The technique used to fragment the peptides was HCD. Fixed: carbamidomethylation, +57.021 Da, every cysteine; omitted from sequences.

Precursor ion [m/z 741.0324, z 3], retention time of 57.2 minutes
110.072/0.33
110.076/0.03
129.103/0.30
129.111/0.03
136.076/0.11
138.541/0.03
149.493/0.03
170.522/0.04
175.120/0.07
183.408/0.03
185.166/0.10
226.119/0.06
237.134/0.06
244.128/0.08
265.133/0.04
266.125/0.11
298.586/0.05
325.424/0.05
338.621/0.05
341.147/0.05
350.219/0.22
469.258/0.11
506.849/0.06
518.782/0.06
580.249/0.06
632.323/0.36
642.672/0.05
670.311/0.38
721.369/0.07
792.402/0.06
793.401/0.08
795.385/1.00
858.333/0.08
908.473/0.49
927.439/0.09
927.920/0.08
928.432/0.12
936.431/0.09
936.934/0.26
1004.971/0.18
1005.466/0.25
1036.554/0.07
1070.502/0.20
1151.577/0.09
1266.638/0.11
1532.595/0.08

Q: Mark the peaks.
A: 795.385 = y5; 908.473 = y6; 670.311 = y15^3+; 632.323 = y4; 110.072 = imm. H; 1005.466 = y15^2+ isotope; 350.219 = b3; 1070.502 = b9; 1004.971 = y15^2+; 469.258 = y3; 136.076 = imm. Y; 266.125 = internal HQ; 1266.638 = y9; 185.166 = a2; 927.439 = y14-18^2+; 936.431 = y14^2+; 1151.577 = y8; 244.128 = internal DK; 927.920 = y14-17^2+; 721.369 = b6; 1036.554 = y7; 175.120 = y1; 792.402 = b7; 237.134 = internal VH; 518.782 = y7^2+

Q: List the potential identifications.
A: IVHQDQAYDDKIYYFFR
Probability correct: 99%